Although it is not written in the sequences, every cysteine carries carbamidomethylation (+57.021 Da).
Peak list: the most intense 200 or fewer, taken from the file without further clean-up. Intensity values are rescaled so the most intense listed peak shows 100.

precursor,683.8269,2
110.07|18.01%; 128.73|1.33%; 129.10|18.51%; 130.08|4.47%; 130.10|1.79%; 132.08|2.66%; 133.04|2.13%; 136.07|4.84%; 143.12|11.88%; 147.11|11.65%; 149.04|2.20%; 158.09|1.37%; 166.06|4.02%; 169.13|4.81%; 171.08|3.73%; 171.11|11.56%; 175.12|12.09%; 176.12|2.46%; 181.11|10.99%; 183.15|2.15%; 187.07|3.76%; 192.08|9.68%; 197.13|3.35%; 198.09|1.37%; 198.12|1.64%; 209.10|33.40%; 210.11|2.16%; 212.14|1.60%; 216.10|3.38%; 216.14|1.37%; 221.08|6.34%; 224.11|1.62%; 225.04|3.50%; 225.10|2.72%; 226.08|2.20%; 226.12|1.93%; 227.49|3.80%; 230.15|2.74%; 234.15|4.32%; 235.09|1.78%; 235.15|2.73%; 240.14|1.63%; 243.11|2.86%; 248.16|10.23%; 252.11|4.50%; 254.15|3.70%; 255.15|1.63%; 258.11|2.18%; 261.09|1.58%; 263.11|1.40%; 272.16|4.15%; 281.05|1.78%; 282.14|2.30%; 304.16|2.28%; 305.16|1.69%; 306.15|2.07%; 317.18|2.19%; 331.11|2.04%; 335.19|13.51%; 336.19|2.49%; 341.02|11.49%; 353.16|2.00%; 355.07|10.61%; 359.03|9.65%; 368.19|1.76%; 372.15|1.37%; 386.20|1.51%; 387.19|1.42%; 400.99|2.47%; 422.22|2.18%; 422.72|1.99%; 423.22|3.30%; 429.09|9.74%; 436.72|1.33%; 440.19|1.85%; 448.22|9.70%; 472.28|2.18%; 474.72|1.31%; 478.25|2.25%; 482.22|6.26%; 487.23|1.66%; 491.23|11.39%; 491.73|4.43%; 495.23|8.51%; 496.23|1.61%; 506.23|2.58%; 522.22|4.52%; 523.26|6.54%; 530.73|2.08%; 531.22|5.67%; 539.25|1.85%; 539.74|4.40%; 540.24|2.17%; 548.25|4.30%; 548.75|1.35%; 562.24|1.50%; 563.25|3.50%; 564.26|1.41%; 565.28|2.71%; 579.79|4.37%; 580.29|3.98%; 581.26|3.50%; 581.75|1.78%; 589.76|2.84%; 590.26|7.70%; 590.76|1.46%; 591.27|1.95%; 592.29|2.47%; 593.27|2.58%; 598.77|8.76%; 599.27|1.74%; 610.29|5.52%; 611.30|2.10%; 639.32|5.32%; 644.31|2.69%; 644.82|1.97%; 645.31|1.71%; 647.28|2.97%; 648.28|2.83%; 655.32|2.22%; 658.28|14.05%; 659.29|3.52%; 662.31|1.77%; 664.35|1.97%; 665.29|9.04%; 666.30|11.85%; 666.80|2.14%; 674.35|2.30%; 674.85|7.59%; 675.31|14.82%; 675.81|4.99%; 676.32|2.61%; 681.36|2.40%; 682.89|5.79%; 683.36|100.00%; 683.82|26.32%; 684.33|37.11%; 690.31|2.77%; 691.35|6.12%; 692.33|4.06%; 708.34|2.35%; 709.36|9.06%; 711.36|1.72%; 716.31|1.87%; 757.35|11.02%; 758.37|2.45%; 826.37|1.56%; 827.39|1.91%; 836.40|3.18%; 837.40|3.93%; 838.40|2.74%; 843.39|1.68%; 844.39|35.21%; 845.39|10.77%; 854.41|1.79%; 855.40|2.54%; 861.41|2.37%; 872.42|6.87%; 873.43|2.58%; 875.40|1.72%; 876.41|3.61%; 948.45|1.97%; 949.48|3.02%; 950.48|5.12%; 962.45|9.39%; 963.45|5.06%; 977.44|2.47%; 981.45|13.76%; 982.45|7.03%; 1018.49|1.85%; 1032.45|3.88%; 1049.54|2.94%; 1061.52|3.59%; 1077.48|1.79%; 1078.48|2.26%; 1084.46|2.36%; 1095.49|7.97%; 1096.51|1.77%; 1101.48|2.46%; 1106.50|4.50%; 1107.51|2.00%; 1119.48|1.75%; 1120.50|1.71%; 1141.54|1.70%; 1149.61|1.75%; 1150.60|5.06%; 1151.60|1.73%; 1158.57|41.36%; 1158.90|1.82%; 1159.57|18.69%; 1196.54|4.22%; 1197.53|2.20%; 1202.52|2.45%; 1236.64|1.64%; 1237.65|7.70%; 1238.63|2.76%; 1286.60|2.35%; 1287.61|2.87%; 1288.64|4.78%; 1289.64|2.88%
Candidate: GLTNHSVYCSTK, very strong, 99%
Mods: only the fixed ones; Elemental formula: C57H91N17O20S; Error: +3.3 ppm; Matched intensity: 38%; Cleavages seen: 11 of 11; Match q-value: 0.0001; Protein: L-xylulose reductase (DCXR, Q1JP75); Residues: 142-153; Taxon: Bos taurus; Residues the ladder does not order: none
Marked peaks:
  147.11 y1
  248.16 y2
  335.19 y3
  495.23 y4
  658.28 y5
  757.35 y6
  844.39 y7
  981.45 y8
  491.23 y8 2+
  1095.49 y9
  548.25 y9 2+
  1196.54 y10
  598.77 y10 2+
  655.32 y11 2+
  171.11 b2
  272.16 b3
  386.20 b4
  523.26 b5
  610.29 b6
  709.36 b7
  872.42 b8
  436.72 b8 2+
  1032.45 b9
  1119.48 b10
  129.10 y1-H2O
  130.08 y1-NH3
  230.15 y2-H2O
  317.18 y3-H2O
  826.37 y7-H2O
  482.22 y8-H2O 2+
  1077.48 y9-H2O
  539.25 y9-H2O 2+
  539.74 y9-NH3 2+
  589.76 y10-H2O 2+
  590.26 y10-NH3 2+
  254.15 b3-H2O
  368.19 b4-H2O
  506.23 b5-NH3
  592.29 b6-H2O
  593.27 b6-NH3
  691.35 b7-H2O
  692.33 b7-NH3
  854.41 b8-H2O
  855.40 b8-NH3
  1101.48 b10-H2O
  1202.52 b11-H2O
  143.12 a2
  675.31 p-NH3 2+
  198.09 internal-TN-H2O
  216.10 internal-TN
  224.11 internal-NH-CO
  225.10 internal-HS
  252.11 internal-NH
  353.16 internal-TNH
  440.19 internal-TNHS
  487.23 internal-HSVY
  110.07 imm. H
  133.04 imm. C(cam)
  136.07 imm. Y
  130.10 y1-H2O 13C
  491.73 y8 2+ 13C
  496.23 y4 13C
  540.24 y9-NH3 2+ 13C
  548.75 y9 2+ 13C
  590.76 y10-NH3 2+ 13C
  591.27 y10-NH3 2+ 13C2
  599.27 y10 2+ 13C
  611.30 b6 13C
  659.29 y5 13C
  675.81 p-NH3 2+ 13C
  845.39 y7 13C
  873.43 b8 13C
  982.45 y8 13C
  1078.48 y9-H2O 13C

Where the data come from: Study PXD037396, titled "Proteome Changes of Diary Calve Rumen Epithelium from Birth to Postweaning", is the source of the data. The specimen is from Bos taurus. Conditions of this sample: strain: Holstein; material: rumen epithelium. The peptides result from digestion with trypsin. Instrument used: Q Exactive HF. Fragmentation used: HCD.